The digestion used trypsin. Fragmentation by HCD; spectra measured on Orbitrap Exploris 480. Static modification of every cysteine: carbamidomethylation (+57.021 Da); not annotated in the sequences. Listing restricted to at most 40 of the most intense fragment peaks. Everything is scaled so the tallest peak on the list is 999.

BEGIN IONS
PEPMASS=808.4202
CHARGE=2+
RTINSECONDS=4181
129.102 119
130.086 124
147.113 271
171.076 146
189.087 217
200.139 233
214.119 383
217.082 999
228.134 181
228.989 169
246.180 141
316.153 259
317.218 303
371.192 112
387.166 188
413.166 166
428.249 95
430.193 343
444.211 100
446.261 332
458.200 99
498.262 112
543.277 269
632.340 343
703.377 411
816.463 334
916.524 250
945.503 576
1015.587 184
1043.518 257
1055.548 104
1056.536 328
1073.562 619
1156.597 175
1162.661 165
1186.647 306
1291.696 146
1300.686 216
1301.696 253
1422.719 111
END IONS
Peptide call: TDVNLQELAWEAVK
Confidence: 99%
Could also be: none found
Calculated monoisotopic mass: 1614.8253 Da; Precursor error: +0.3 ppm; Backbone bonds with an ion: 12 of 13
Annotation: y1-H2O = 129.10, y1-NH3 = 130.09, y1 = 147.11, a2 = 189.09, int. NL-CO = 200.14, int. VN = 214.12, b2 = 217.08, int. NL = 228.13, y2 = 246.18, b3 = 316.15, y3 = 317.22, int. LQE = 371.19, int. AWE = 387.17, b4-NH3 = 413.17, y4-H2O = 428.25, b4 = 430.19, y4 = 446.26, int. AWEA = 458.20, b5 = 543.28, y5 = 632.34, y6 = 703.38, y7 = 816.46, y8 = 945.50, y9-H2O = 1055.55, y9-NH3 = 1056.54, y9 = 1073.56, y10 = 1186.65, y11 = 1300.69, y11 13C = 1301.70